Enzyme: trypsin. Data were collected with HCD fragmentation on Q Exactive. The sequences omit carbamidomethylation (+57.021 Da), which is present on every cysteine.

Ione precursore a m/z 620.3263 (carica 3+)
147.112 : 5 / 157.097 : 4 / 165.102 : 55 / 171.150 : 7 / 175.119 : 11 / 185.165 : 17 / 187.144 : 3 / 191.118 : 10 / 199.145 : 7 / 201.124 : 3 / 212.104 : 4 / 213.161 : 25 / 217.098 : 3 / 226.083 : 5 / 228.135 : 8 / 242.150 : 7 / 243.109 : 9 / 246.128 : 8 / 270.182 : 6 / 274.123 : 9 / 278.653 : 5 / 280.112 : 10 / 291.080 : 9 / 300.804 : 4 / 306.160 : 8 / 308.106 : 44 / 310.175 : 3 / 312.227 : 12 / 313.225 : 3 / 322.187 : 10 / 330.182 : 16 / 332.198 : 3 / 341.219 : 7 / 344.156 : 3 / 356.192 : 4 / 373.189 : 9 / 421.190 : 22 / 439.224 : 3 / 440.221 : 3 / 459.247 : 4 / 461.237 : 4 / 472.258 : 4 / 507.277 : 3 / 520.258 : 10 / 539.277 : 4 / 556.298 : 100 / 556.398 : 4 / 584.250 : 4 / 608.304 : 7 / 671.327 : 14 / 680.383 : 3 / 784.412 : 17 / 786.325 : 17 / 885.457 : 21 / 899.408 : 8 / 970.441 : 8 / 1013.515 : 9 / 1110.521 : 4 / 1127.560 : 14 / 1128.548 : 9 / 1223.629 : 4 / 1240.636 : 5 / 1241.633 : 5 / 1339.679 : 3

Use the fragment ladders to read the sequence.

From precursor m/z 620.3263 and charge 3+, the neutral mass comes to 1857.957 Da.

y ions in order from the C-terminus, measured from water plus a proton (19.018):
y1 175.119: +156.101 = R
y2 322.187: +147.068 = F
y3 459.247: +137.060 = H
y4 556.298: +97.051 = P
y5 671.327: +115.029 = D
y6 784.412: +113.085 = L/I
y7 885.457: +101.045 = T
y8 1013.515: +128.058 = Q
y9 1127.560: +114.045 = N
y10 1240.636: +113.076 = L/I
From the final y ion to the whole peptide (MH+): 618.33 = an unread stretch

b-ion series, N-terminus onward, starting at 1.007 (a proton):
b2 308.106: +307.099 = tentatively C(+57.02) + F, order unknown
b3 421.190: +113.084 = L/I
b4 520.258: +99.068 = V

From b 520.258, y 1240.636 and the neutral mass: 99.08 = V

These steps get as far as [307.099]LVVLNQTLDPHFR, leaving the gaps open. Each L may be isoleucine.

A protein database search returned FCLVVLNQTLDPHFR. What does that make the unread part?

307.099: FC[Carbamidomethyl], 307.099 by calculation
The whole peptide comes to 1857.956 Da, against 1857.957 measured.

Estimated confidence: firm
Ion assignments: 171.150 (internal VV-CO) | 175.119 (y1+) | 185.165 (internal LV-CO) | 199.145 (internal VV) | 213.161 (internal LV) | 228.135 (internal LN) | 243.109 (internal NQ) | 246.128 (internal CL-CO) | 274.123 (internal CL) | 278.653 (y4++) | 280.112 (a2+) | 308.106 (b2+) | 312.227 (internal LVV) | 322.187 (y2+) | 344.156 (internal NQT) | 356.192 (internal LNQ) | 373.189 (internal CLV) | 421.190 (b3+) | 459.247 (y3+) | 472.258 (internal CLVV) | 520.258 (b4+) | 539.277 (y4-NH3+) | 556.298 (y4+) | 671.327 (y5+) | 784.412 (y6+) | 885.457 (y7+) | 1013.515 (y8+) | 1127.560 (y9+) | 1240.636 (y10+) | 1241.633 (y10+ 13C)